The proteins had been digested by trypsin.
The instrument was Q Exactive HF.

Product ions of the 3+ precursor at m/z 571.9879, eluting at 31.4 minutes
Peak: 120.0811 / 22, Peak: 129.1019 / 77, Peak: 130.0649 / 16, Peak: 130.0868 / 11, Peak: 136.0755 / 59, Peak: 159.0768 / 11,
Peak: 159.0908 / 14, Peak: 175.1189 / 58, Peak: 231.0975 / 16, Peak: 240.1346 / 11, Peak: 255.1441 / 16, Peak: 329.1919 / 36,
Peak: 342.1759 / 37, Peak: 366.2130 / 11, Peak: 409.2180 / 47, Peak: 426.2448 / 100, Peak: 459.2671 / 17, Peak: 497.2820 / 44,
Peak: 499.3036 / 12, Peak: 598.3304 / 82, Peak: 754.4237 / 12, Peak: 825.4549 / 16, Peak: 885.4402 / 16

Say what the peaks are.
175.1189 y1, 329.1919 y3, 426.2448 y4, 497.2820 y5, 598.3304 y6, 754.4237 y8, 825.4549 y9, 129.1019 b2²⁺, 409.2180 y4-NH3, 120.0811 imm. F

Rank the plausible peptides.
KKPM(ox)AGFIAGVTAPPGR
Match probability: 0.99
Close rivals: none